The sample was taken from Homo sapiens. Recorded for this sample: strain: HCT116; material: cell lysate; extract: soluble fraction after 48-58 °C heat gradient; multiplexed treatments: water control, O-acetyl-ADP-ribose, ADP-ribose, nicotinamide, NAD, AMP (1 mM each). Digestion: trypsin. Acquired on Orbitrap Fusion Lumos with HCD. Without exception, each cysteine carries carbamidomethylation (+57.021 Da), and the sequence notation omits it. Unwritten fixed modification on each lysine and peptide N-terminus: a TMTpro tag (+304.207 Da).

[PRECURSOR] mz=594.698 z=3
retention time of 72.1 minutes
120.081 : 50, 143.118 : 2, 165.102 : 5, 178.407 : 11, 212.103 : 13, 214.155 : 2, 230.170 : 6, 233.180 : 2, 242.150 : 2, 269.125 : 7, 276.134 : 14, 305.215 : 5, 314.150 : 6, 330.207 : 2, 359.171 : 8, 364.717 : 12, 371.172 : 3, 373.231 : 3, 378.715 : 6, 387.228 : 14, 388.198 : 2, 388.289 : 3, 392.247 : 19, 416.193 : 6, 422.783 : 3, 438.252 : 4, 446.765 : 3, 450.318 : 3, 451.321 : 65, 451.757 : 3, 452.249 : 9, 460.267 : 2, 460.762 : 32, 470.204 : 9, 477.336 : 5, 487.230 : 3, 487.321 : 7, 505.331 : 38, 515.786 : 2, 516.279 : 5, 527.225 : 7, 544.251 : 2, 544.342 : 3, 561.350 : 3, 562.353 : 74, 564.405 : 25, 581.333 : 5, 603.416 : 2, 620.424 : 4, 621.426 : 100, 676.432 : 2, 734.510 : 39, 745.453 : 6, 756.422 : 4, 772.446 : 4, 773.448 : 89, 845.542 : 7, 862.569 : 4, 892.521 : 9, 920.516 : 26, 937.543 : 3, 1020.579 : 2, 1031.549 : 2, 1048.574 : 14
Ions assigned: y1 +K = 451.32 | y2 +L = 564.41 | y3 +G = 621.43 | y4 +L = 734.51 | y5 +Q = 862.57 | b1 +S = 392.25 | b2 +I = 505.33 | b3 +G = 562.35 | b5 +PN = 773.45 | b6 +F = 920.52 | b7 +Q = 1048.57 | y3-H2O = 603.42 | y5-NH3 = 845.54 | b2-H2O = 487.32 | b3-H2O = 544.34 | b5-NH3 = 756.42 | b7-NH3 = 1031.55 | a2 = 477.34 | a5 = 745.45 | a6 = 892.52 | a7 = 1020.58 | internal PN = 212.10 | internal QL-CO = 214.16 | internal QL = 242.15 | internal GPN = 269.13 | internal FQ = 276.13 | internal PNF = 359.17 | internal GPNF = 416.19 | internal PNFQ = 487.23 | immonium F = 120.08 | whole tag = 305.22
Interpretation: SIGPNFQLGLK - almost certain
Theoretical neutral mass: 1781.0697 Da
Matched intensity: 78%
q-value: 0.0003
Protein: Calponin-3 (CNN3, Q15417)
Taxon: Homo sapiens
Measured neutral mass: 1781.072 Da
Order not shown by the fragments: P4-N5